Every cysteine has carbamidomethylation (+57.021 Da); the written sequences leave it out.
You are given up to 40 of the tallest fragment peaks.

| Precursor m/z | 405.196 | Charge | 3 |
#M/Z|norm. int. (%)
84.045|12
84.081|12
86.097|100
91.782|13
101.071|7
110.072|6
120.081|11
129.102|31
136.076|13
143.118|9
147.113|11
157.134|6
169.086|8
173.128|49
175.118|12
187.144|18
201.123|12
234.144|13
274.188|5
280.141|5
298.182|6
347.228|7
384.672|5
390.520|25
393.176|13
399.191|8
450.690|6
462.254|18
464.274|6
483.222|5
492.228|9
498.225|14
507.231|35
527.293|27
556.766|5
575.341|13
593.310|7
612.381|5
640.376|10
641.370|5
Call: TVLDSGISEVR + a calcium ion in place of two protons (+37.947 Da) (site open), very likely, 90%
Precursor neutral mass: 1212.566 Da
Annotation: {"y1+": 175.118, "y2+": 274.188, "y7++": 393.176, "y8++": 450.690, "y9++": 507.231, "y10++": 556.766, "b2+": 201.123, "y9-H2O++": 498.225, "a2+": 173.128, "parent-H2O+++": 399.191, "L/I immonium": 86.097}

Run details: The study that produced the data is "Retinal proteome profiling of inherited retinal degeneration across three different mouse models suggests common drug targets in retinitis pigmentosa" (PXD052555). Material from Mus musculus was analysed. Retinal proteomes of inherited retinal degeneration mouse models were compared with age- and sex-matched wild-type mice to find shared disease pathways and possible drug targets in retinitis pigmentosa. This set holds the rd10 cohort reared in darkness to postnatal day 28, then moved to cyclic light and sampled at postnatal day 38, with 6 rd10 and 6 wild-type retinas analysed by data-dependent acquisition. Conditions of this sample: material: retina; genotype: wild type; health: healthy; time: postnatal day 38; setting: dark rearing to postnatal day 28, then cyclic light rearing for 9 days; sex: male. Proteins were subjected to digestion with trypsin. These are HCD spectra acquired on Q Exactive.